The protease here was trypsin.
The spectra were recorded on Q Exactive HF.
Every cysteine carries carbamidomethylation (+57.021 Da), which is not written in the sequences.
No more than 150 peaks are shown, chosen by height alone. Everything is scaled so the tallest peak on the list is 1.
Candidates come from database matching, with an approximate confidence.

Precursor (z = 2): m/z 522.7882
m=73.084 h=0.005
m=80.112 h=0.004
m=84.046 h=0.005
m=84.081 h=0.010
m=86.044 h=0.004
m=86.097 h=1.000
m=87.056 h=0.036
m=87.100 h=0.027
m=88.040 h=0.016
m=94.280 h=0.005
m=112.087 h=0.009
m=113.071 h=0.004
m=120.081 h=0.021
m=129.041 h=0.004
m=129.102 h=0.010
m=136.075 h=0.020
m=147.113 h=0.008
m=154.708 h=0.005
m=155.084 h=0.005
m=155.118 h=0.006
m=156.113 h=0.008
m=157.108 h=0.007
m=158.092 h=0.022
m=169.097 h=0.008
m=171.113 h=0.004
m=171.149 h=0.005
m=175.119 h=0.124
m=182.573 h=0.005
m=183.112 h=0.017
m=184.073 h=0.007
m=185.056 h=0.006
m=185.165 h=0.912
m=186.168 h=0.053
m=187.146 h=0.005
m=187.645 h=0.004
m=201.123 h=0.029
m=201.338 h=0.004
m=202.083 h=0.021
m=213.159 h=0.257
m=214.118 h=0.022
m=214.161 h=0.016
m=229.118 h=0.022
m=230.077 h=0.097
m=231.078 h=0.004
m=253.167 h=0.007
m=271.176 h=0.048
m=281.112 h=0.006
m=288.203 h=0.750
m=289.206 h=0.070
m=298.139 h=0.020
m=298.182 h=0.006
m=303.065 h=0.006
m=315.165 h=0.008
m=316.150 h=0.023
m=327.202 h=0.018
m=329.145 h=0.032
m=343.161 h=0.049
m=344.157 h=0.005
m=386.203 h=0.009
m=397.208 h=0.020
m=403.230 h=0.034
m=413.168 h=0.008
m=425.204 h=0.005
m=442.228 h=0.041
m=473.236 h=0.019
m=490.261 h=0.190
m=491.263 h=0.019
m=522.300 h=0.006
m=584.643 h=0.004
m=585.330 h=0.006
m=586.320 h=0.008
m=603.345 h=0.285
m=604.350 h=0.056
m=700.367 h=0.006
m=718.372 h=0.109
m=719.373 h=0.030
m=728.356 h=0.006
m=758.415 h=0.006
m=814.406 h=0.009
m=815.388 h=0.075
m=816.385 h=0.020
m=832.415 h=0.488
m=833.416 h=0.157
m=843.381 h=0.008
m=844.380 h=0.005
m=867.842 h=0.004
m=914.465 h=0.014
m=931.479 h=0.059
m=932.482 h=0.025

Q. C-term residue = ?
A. R (arginine).

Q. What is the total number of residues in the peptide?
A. It has 9 residues.

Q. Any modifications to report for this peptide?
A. No.

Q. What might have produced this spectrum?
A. {"LVNDISDLR": "99%"}

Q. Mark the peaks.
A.
* 86.097 = immonium L/I
* 185.165 = a2
* 288.203 = y2
* 832.415 = y7
* 603.345 = y5
* 213.159 = b2
* 490.261 = y4
* 833.416 = y7 iso1
* 175.119 = y1
* 718.372 = y6
* 230.077 = int. ND
* 815.388 = y7-NH3
* 289.206 = y2 iso1
* 931.479 = y8
* 604.350 = y5 iso1
* 186.168 = a2 iso1
* 343.161 = int. NDI
* 271.176 = y2-NH3
* 442.228 = b4
* 87.056 = immonium N
* 403.230 = y3
* 329.145 = int. VND
* 719.373 = y6 iso1
* 201.123 = int. IS
* 87.100 = immonium L/I iso1
* 932.482 = y8 iso1
* 316.150 = int. DIS
* 229.118 = int. DI
* 158.092 = y1-NH3
* 214.118 = int. VN
* 202.083 = int. ND-CO
* 816.385 = y7-NH3 iso1
* 298.139 = int. DIS-H2O
* 491.263 = y4 iso1
* 473.236 = y4-NH3
* 327.202 = b3
* 183.112 = int. IS-H2O
* 214.161 = b2 iso1
* 88.040 = immonium D
* 814.406 = y7-H2O
* 112.087 = immonium R-NH3
* 386.203 = y3-NH3
* 586.320 = y5-NH3
* 157.108 = y1-H2O
* 700.367 = y6-H2O
* 585.330 = y5-H2O
* 425.204 = b4-NH3
* 231.078 = int. ND iso1

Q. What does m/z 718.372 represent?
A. m/z 718.372 is identified as y6, representing the last 6 residues (DISDLR), charge 1+.

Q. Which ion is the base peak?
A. Ion immonium L/I is the peak at m/z 86.097: the immonium ion of leucine or isoleucine.

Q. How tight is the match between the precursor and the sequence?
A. m/z calculated: 522.7878. Resulting error: +0.7 ppm.